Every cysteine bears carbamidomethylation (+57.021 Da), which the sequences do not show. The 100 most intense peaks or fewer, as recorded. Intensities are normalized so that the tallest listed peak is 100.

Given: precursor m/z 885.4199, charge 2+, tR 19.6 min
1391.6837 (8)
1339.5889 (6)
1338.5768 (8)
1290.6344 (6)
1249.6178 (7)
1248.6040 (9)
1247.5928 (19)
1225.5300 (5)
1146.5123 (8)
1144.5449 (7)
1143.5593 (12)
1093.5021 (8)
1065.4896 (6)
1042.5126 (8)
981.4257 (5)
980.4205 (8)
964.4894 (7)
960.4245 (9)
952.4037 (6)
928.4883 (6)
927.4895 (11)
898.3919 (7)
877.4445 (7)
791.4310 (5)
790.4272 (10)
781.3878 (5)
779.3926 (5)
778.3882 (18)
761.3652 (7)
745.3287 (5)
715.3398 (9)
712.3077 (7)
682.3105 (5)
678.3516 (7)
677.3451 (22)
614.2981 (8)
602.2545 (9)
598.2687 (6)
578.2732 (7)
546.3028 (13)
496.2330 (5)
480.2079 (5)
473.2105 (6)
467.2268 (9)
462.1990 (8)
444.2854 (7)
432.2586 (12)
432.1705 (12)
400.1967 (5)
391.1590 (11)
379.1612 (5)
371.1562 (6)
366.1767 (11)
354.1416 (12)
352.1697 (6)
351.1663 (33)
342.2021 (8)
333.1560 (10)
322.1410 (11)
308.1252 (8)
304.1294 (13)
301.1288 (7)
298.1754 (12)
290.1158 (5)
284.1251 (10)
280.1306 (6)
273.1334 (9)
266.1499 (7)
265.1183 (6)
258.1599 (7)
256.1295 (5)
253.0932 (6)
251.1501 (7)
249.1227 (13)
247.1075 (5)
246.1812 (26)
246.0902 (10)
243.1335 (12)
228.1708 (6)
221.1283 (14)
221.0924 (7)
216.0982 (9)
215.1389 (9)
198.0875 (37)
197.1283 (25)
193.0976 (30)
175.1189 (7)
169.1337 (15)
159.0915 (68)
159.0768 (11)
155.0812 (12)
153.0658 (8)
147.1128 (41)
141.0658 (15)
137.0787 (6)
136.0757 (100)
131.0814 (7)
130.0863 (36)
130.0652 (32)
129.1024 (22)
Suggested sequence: ASGYTFTDHIMNWVK
Conf.: 0.99
Other candidates: none found
Mods: none
Share of listed intensity explained: 67%
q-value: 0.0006
Neutral mass: 1768.825 Da
Residues whose order the peaks leave open: A1-S2
Assignments: imm Y (136.0757) | imm W (159.0915) | y1 (147.1128) | b3-H2O (198.0875) | y1-NH3 (130.0863) | a4 (351.1663) | GY-CO internal (193.0976) | y2 (246.1812) | y1-H2O (129.1024) | y5 (677.3451) | b2-H2O (141.0658) | TF-CO internal (221.1283) | y4 (546.3028) | GYT-H2O internal (304.1294) | TF internal (249.1227) | y3 (432.2586) | MNW internal (432.1705) | y9 (1143.5593) | TDH internal (354.1416) | y7 (927.4895) | GYT internal (322.1410) | DHI internal (366.1767) | b2 (159.0768) | y6 (790.4272) | MN internal (246.0902) | b3 (216.0982) | TDHI internal (467.2268) | NW-CO internal (273.1334) | b5-H2O (462.1990) | b12 (1338.5768) | b10 (1093.5021) | y11 (1391.6837) | SGY internal (308.1252) | b9 (980.4205) | y8 (1042.5126) | a2 (131.0814) | y5 M+1 (678.3516) | GY internal (221.0924) | NW internal (301.1288) | HI internal (251.1501) | b12 M+1 (1339.5889) | YT internal (265.1183) | DH internal (253.0932) | y10 (1290.6344) | y2-H2O (228.1708) | a4 M+1 (352.1697) | imm Y M+1 (137.0787) | y7 M+1 (928.4883) | YT-H2O internal (247.1075) | b4 (379.1612) | b9 M+1 (981.4257) | b5 (480.2079) | NWV internal (400.1967) | HIMN internal (496.2330) | SGY-H2O internal (290.1158) | y6 M+1 (791.4310)

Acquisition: The protein sample was treated with trypsin for digestion. Measured on Q Exactive (HCD).